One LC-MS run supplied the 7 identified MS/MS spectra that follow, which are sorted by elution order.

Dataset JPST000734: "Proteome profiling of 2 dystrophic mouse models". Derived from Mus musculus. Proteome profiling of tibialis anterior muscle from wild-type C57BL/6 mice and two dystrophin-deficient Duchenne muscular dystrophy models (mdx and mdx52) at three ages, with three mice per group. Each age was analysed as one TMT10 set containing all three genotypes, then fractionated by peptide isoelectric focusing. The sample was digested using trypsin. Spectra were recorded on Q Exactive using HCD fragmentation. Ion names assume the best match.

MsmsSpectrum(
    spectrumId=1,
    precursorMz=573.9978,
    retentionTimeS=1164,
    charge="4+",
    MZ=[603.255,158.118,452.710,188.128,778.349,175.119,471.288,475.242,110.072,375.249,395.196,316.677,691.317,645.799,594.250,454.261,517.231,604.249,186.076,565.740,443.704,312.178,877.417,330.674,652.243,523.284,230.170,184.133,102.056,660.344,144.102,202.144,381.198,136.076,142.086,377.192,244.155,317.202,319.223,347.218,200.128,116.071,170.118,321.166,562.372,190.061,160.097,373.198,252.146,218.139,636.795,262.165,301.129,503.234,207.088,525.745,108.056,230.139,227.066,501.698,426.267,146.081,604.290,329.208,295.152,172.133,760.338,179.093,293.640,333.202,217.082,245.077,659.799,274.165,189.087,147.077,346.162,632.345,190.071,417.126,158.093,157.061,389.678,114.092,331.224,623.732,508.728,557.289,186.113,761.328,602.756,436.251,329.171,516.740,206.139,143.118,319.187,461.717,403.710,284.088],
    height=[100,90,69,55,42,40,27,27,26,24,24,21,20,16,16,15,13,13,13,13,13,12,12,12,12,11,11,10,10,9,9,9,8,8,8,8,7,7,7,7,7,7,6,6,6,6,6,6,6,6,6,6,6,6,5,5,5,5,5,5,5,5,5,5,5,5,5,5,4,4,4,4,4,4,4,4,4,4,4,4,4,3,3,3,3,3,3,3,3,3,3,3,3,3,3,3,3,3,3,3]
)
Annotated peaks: 102.056: imm(E); 110.072: imm(H); 136.076: imm(Y); 158.093: y(1)-NH3; 175.119: y(1); 189.087: internal-SE-CO; 217.082: internal-SE; 227.066: internal-ED-H2O; 230.170: tag ion; 245.077: internal-ED; 293.640: y(4)-H2O++; 295.152: y(2)-NH3; 301.129: internal-YH; 312.178: y(2); 317.202: b(1); 330.674: b(4)-H3PO4++; 346.162: y(5)++; 389.678: y(6)++; 395.196: b(5)-H3PO4++; 417.126: internal-DEDG; 426.267: a(2); 436.251: b(2)-H2O; 452.710: b(6)-H3PO4++; 454.261: b(2); 475.242: y(3); 501.698: b(6)++; 517.231: b(7)-H3PO4++; 523.284: b(3)-H3PO4; 603.255: b(3)-H2O; 604.290: y(4); 623.732: b(8)++; 652.243: b(9)++; 659.799: b(10)-H3PO4++; 660.344: b(4)-H3PO4; 691.317: y(5); 760.338: y(6)-H2O; 761.328: y(6)-NH3; 778.349: y(6); 877.417: y(7)
Top candidate: [+229.1629]-SHS[+79.9663]HEDEDGIVSSEYHR
Estimated confidence: almost certain, 98%
Mods: a TMT 6/10/11-plex tag on the N-terminus and phosphorylation on S3 | Precursor error: -1.1 ppm | Backbone bonds with an ion: 12 of 16 | Protein: Histidine rich calcium binding protein (Hrc, G5E8J6) | Residues: 139-155 | Neutral mass: 2291.962 Da

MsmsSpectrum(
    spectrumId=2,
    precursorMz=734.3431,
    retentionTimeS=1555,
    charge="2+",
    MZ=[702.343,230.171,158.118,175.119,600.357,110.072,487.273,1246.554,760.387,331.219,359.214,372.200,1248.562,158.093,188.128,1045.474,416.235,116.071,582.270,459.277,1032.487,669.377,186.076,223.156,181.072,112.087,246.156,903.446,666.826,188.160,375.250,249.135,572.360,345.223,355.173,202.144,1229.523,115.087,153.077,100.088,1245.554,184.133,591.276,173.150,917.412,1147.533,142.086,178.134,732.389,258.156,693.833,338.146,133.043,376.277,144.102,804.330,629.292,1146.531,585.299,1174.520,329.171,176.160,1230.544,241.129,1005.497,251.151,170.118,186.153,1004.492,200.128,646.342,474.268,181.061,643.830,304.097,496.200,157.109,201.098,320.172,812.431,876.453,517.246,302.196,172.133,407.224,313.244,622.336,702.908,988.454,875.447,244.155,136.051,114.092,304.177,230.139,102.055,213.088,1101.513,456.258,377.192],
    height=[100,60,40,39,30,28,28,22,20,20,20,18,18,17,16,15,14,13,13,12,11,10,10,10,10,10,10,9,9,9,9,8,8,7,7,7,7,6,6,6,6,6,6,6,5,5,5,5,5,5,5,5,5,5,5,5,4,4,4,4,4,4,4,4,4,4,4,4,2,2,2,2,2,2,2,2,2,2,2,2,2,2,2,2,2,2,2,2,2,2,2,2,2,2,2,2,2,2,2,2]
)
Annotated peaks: 102.055: imm(E); 112.087: imm(R-NH3); 133.043: imm(C(cam)); 157.109: y(1)-H2O; 158.093: y(1)-NH3; 175.119: y(1); 230.171: tag ion; 258.156: y(2)-CH4SO; 331.219: a(1); 359.214: b(1); 372.200: y(3)-CH4SO; 416.235: b(2); 459.277: a(3); 487.273: b(3); 572.360: a(4); 600.357: b(4); 702.343: precursor-CH4SO++; 732.389: a(5); 760.387: b(5); 804.330: y(6)-CH4SO; 875.447: a(6); 876.453: a(6) iso1; 903.446: b(6); 917.412: y(7)-CH4SO; 988.454: y(8)-CH4SO; 1004.492: a(7); 1032.487: b(7); 1045.474: y(9)-CH4SO; 1146.531: b(8); 1147.533: b(8) iso1
Top candidate: [+229.1629]-EGALC[+57.0215]E[+14.0157]ENM[+15.9949]R
Estimated confidence: highly likely, 85%
Mods: a TMT 6/10/11-plex tag on the N-terminus, carbamidomethylation on C5, methylation on E6 and oxidation on M9 | Precursor error: +1.4 ppm | Backbone bonds with an ion: 9 of 9 | Protein: Elongation factor 2 (Eef2, P58252) | Residues: 689-698 | Neutral mass: 1466.672 Da

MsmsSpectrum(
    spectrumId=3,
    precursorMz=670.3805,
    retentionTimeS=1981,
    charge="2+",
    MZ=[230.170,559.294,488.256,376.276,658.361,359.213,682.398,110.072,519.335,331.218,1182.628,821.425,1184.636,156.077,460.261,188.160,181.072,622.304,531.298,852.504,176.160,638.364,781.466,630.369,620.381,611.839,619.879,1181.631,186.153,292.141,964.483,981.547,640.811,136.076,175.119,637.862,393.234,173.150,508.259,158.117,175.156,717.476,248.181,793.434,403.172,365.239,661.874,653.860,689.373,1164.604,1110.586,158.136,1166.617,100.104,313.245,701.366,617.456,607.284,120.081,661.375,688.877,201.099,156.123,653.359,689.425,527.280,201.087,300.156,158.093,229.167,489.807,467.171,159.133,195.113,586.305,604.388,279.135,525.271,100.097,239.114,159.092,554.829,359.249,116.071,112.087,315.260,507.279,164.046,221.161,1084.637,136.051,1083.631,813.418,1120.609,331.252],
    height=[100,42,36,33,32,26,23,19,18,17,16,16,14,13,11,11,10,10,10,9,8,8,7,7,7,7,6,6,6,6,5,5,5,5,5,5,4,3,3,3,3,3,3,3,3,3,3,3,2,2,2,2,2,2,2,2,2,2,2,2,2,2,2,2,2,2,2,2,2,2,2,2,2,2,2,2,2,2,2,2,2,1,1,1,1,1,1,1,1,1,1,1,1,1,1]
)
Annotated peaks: 136.076: imm(Y); 201.087: internal-EA; 230.170: tag ion; 300.156: internal-EAV; 331.218: a(1); 359.213: b(1); 359.249: y(1)-NH3; 376.276: y(1); 460.261: a(2); 488.256: b(2); 519.335: y(2); 531.298: a(3); 559.294: b(3); 630.369: a(4); 658.361: b(4); 661.375: precursor-H2O++; 661.874: precursor-H2O++ iso1; 682.398: y(3); 781.466: y(4); 793.434: a(5); 821.425: b(5); 852.504: y(5); 964.483: b(6); 981.547: y(6)
Top candidate: [+229.1629]-EEAVYE[+14.0157]K[+229.1629]
Estimated confidence: highly likely, 90%
Mods: a TMT 6/10/11-plex tag on the N-terminus, methylation on E6 and a TMT 6/10/11-plex tag on K7 | Precursor error: +2.1 ppm | Backbone bonds with an ion: 6 of 6 | Protein: Titin (Ttn, A2ASS6) | Residues: 9947-9953 | Neutral mass: 1338.746 Da

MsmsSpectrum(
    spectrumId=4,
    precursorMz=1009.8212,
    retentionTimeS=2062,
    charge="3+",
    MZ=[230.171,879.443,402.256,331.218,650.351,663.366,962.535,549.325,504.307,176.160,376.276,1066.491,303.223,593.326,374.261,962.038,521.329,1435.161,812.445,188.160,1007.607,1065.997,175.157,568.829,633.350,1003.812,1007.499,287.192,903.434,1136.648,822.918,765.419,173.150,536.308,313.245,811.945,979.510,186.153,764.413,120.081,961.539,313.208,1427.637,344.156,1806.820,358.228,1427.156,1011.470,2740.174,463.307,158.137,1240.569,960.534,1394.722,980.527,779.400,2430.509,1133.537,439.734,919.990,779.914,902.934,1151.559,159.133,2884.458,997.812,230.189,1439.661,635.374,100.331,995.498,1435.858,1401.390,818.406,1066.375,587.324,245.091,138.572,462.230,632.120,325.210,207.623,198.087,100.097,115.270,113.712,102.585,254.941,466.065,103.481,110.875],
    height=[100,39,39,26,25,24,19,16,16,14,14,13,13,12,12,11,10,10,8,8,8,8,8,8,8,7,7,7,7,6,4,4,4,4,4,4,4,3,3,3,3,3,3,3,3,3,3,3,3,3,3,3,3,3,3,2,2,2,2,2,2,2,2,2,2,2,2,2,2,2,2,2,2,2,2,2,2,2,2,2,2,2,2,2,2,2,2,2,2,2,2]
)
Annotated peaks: 120.081: imm(F); 230.171: tag ion; 303.223: a(1); 331.218: b(1); 344.156: internal-QGSA; 374.261: a(2); 376.276: y(1); 402.256: b(2); 504.307: y(5)++; 521.329: a(3); 536.308: y(2); 549.325: b(3); 568.829: y(6)++; 593.326: y(3); 633.350: y(7)++; 635.374: a(4); 650.351: y(4); 663.366: b(4); 764.413: b(5); 765.419: b(5) iso1; 779.400: y(9)++; 822.918: y(10)++; 879.443: b(6); 902.934: y(11)++; 903.434: y(11)++ iso1; 979.510: a(7); 1003.812: precursor-NH3+++; 1007.499: b(7); 1007.607: y(5); 1065.997: y(15)-NH3++; 1066.491: y(15)-NH3++ iso1; 1133.537: b(9)-H2O; 1136.648: y(6); 1151.559: b(9); 1394.722: y(8)
Top candidate: [+229.1629]-TAFNTDQGSAC[+57.0215]SYEEEK[+229.1629]GGC[+57.0215]K[+229.1629] at M+1
Estimated confidence: almost certain, 99%
Mods: a TMT 6/10/11-plex tag on the N-terminus, carbamidomethylation on C11, a TMT 6/10/11-plex tag on K17, carbamidomethylation on C20 and a TMT 6/10/11-plex tag on K21 | Backbone bonds with an ion: 19 of 20 | Neutral mass: 3026.442 Da (M+1 peak)

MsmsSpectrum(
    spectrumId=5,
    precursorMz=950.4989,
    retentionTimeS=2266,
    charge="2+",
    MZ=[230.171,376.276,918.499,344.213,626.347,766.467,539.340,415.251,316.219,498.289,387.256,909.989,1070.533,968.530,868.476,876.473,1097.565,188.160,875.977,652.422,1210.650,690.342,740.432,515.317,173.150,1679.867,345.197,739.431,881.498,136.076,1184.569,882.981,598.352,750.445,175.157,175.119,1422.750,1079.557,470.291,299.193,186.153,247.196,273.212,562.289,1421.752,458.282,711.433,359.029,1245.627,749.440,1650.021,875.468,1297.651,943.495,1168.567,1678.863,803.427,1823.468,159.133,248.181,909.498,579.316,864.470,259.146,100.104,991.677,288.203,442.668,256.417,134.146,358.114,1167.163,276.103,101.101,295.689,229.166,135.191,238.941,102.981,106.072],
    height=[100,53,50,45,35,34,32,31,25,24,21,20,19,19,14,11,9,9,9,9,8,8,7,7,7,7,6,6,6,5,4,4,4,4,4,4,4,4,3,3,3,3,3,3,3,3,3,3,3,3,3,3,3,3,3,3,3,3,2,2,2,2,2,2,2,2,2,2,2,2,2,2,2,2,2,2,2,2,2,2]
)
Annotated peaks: 136.076: imm(Y); 230.171: tag ion; 276.103: internal-M[+15.9949]Q; 316.219: a(1); 344.213: b(1); 376.276: y(1); 387.256: a(2); 415.251: b(2); 498.289: b(3)-CH4SO; 539.340: y(2); 562.289: b(3); 626.347: b(4)-CH4SO; 652.422: y(3); 690.342: b(4); 739.431: b(5)-CH4SO; 749.440: y(4)-NH3; 766.467: y(4); 803.427: b(5); 864.470: y(5)-NH3; 868.476: b(6)-CH4SO; 881.498: y(5); 918.499: precursor-CH4SO++; 968.530: y(6); 1070.533: b(8)-CH4SO; 1079.557: y(7)-H2O; 1097.565: y(7); 1184.569: b(9)-CH4SO; 1210.650: y(8); 1421.752: y(10)-CH4SO; 1422.750: y(10)-CH4SO iso1
Top candidate: [+229.1629]-NAM[+15.9949]QIQ[+0.9840]SDNLYK[+229.1629]
Estimated confidence: highly likely, 90%
Mods: a TMT 6/10/11-plex tag on the N-terminus, oxidation on M3, deamidation on Q6 and a TMT 6/10/11-plex tag on K12 | Precursor error: +1.0 ppm | Backbone bonds with an ion: 11 of 11 | Protein: Nebulin (Neb, A0A571BF58) | Residues: 1665-1676 | Neutral mass: 1898.983 Da

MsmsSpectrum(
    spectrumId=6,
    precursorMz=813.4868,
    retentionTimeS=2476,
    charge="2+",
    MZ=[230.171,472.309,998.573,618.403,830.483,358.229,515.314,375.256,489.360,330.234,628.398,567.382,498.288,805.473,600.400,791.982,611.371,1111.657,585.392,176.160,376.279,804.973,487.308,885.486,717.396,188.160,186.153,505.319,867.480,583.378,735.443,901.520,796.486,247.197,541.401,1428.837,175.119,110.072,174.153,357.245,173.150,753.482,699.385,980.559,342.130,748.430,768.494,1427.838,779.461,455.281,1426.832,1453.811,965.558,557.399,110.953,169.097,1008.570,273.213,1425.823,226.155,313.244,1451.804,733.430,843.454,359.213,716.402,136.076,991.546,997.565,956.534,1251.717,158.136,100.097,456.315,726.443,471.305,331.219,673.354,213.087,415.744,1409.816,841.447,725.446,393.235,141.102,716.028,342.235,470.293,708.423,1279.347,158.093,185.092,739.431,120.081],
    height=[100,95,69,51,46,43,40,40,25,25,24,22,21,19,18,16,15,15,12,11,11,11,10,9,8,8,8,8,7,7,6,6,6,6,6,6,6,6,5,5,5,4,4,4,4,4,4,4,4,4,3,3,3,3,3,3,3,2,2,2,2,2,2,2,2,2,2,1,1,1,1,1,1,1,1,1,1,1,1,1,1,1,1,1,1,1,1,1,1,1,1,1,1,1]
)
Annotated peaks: 141.102: internal-PA-CO; 169.097: internal-PA; 185.092: internal-PD-CO; 213.087: internal-PD; 230.171: tag ion; 330.234: a(1); 342.130: internal-PDE; 358.229: b(1); 415.744: y(5)++; 487.308: internal-EK[+229.1629]; 489.360: y(2); 498.288: b(2)-NH3; 515.314: b(2); 600.400: a(3); 611.371: b(3)-NH3; 618.403: y(3); 628.398: b(3); 699.385: internal-PDEK[+229.1629]; 708.423: b(4)-NH3; 716.402: y(4)-NH3; 725.446: b(4); 733.430: y(4); 739.431: b(9)-NH3++; 768.494: a(5); 779.461: b(5)-NH3; 796.486: b(5); 804.973: precursor-NH3++; 805.473: precursor-NH3++ iso1; 830.483: y(5); 867.480: internal-PAPDEK[+229.1629]; 901.520: y(6); 980.559: y(7)-H2O; 991.546: b(7)-NH3; 998.573: y(7); 1008.570: b(7); 1111.657: y(8); 1251.717: y(9)-NH3
Top candidate: [+229.1629]-QR[+0.9840]LPAPDEK[+229.1629]I
Estimated confidence: highly likely, 90%
Mods: a TMT 6/10/11-plex tag on the N-terminus, citrullination on R2 and a TMT 6/10/11-plex tag on K9 | Precursor error: +2.2 ppm | Backbone bonds with an ion: 8 of 9 | Neutral mass: 1624.959 Da

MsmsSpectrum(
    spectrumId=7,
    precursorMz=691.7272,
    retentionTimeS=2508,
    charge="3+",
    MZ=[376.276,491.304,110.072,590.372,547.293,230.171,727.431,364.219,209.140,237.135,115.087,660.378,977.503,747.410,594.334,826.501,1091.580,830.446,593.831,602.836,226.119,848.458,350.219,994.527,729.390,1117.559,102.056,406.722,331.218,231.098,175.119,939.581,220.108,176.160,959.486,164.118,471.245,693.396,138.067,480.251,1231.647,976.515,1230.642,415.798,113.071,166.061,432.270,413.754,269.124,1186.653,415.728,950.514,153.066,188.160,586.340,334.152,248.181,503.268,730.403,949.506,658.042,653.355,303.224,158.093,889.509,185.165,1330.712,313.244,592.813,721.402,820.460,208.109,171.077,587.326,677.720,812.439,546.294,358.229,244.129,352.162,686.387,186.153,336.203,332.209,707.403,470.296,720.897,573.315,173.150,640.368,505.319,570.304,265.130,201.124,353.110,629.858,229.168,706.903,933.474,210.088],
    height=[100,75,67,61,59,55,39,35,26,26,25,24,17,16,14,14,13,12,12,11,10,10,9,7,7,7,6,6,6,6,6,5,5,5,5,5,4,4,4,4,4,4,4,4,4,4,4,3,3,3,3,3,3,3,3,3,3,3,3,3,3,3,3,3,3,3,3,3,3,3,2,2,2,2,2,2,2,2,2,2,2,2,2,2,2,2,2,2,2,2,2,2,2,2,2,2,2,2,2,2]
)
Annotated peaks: 102.056: imm(E); 110.072: imm(H); 201.124: internal-IS; 209.140: internal-VH-CO; 230.171: tag ion; 231.098: internal-TE; 237.135: internal-VH; 303.224: a(1); 331.218: b(1); 336.203: internal-VHV; 350.219: internal-LVH; 352.162: internal-HVD; 364.219: y(4)++; 376.276: y(1); 413.754: y(5)++; 432.270: b(2); 470.296: y(6)++; 491.304: y(2); 547.293: b(3); 590.372: y(3); 660.378: b(4); 706.903: y(10)++; 707.403: y(10)++ iso1; 727.431: y(4); 747.410: b(5); 820.460: a(6); 826.501: y(5); 830.446: b(6)-H2O; 848.458: b(6); 939.581: y(6); 949.506: a(7); 950.514: a(7) iso1; 959.486: b(7)-H2O; 977.503: b(7)
Top candidate: [+229.1629]-TTDISTERLVHVDK[+229.1629] at M+1
Estimated confidence: highly likely, 90%
Mods: a TMT 6/10/11-plex tag on the N-terminus and a TMT 6/10/11-plex tag on K14 | Backbone bonds with an ion: 13 of 13 | Protein: Titin (Ttn, A2ASS6) | Residues: 795-808 | Neutral mass: 2072.160 Da (M+1 peak)